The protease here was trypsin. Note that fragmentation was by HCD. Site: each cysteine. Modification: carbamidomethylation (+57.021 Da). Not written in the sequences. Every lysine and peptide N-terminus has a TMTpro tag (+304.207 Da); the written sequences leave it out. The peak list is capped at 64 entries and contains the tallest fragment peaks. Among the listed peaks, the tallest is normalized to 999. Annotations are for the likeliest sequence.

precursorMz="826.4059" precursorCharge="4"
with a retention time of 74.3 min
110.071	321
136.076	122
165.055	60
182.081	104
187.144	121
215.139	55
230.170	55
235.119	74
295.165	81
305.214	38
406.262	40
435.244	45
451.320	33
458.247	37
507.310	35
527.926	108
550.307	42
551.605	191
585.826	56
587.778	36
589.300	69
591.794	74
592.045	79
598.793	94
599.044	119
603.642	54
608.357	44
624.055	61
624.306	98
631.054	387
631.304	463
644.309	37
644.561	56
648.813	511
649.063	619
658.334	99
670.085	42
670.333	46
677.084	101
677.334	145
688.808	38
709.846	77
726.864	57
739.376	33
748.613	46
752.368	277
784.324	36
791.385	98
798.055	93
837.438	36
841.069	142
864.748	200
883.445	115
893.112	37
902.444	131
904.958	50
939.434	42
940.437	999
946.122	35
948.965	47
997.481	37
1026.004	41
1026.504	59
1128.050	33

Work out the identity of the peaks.
y1 = 182.081 | y2 = 295.165 | b1 = 406.262 | b2 = 507.310 | b3 = 608.357 | b6 = 940.437 | b8 2+ = 587.778 | b10 2+ = 688.808 | b11 2+ = 904.958 | b11 3+ = 603.642 | b15 2+ = 1128.050 | b15 3+ = 752.368 | b16 3+ = 798.055 | b17 3+ = 841.069 | b18 3+ = 864.748 | b19 3+ = 902.444 | b20 3+ = 946.122 | int. TL-CO = 187.144 | int. TL = 215.139 | int. PH = 235.119 | imm(H) = 110.071 | imm(Y) = 136.076 | cleaved tag = 305.214

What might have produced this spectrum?
TTTGCDPHSDKPFSDHEALMATLY (prob. 0.99)

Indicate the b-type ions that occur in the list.
b1, b2, b3, b6, b8, b10, b11, b15, b16, b17, b18, b19 and b20.

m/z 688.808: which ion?
The ion b10 2+ gives the peak at m/z 688.808; it corresponds to the first 10 residues (TTTGCDPHSD), charge 2+.

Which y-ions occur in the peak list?
y1 and y2.